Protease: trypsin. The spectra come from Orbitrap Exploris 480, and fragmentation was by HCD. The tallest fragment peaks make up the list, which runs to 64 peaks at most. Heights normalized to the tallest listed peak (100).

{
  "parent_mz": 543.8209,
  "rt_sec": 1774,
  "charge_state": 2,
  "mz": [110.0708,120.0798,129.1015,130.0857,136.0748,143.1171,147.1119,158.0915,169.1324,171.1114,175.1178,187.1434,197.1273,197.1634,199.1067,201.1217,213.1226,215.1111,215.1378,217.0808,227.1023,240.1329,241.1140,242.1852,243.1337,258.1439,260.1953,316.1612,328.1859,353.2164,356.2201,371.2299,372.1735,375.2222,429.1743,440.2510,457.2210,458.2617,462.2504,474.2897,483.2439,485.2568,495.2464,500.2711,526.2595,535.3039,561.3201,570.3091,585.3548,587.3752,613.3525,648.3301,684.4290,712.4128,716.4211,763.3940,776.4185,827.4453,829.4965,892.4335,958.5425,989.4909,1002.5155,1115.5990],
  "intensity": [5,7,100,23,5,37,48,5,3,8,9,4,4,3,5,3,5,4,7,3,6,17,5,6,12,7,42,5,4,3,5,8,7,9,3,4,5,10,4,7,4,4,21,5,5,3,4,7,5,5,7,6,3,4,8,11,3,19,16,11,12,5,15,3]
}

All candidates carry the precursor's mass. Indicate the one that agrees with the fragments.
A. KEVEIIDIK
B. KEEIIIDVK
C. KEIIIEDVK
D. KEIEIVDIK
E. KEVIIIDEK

Answer: D
Ion types: b and y; matched: 8 for A, 8 for B, 6 for C, 14 for D and 4 for E.

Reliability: almost certain, 99%
Peaks accounted for:
147.1119	y1
260.1953	y2
375.2222	y3
474.2897	y4
587.3752	y5
716.4211	y6
829.4965	y7
958.5425	y8
258.1439	b2
371.2299	b3
500.2711	b4
613.3525	b5
712.4128	b6
827.4453	b7
129.1015	y1-18
130.0857	y1-17
242.1852	y2-18
240.1329	b2-18
241.1140	b2-17
353.2164	b3-18
483.2439	b4-17
462.2504	b8-17^2+
585.3548	a5
684.4290	a6
535.3039	p-17^2+
328.1859	int(IVD)
372.1735	int(EIE)
485.2568	int(EIEI)